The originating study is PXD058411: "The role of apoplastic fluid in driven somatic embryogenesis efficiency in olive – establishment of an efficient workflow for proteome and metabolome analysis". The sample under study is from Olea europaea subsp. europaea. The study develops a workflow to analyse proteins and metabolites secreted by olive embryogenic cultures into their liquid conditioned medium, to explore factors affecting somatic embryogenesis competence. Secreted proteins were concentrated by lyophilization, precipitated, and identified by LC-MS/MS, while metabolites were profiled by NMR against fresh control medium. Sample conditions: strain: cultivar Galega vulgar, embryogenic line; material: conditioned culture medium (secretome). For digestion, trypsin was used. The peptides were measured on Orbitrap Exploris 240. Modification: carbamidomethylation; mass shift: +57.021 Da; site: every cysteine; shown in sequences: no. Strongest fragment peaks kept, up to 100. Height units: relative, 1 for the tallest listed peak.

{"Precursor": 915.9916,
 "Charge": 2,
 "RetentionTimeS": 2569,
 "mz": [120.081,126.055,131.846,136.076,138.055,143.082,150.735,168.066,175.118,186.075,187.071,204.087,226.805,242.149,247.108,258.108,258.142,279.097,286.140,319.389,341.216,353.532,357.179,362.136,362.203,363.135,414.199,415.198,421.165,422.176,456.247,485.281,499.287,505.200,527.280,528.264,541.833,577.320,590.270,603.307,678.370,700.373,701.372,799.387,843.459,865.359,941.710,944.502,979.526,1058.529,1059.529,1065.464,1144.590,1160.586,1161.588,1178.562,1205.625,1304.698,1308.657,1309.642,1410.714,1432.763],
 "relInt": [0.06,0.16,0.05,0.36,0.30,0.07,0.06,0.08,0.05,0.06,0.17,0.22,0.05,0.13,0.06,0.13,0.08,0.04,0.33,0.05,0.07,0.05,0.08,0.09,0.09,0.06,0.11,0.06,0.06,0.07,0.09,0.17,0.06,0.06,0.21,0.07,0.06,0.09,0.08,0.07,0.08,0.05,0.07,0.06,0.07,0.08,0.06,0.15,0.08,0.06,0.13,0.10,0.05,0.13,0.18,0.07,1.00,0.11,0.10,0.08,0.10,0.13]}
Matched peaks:
577.320	y5
678.370	y6 +T
979.526	y9 +STL
1205.625	y11 +PE
603.307	y11^2+
1304.698	y12 +V
1432.763	y14 +GA
187.071	b2 +DA
286.140	b3 +V
456.247	b5 +IG
527.280	b6 +A
258.142	a3
499.287	a6
242.149	internal IGA
341.216	internal AVIG
528.264	internal PESTL
Suggested sequence: DAVIGAVPESTLTTSIEK
Reliability: more likely than not, 75%
Runners-up: DAIVGAVPESTLTTSIEK (less likely, 20%)
The evidence is split between these peptides.
Observed mass: 1829.969 Da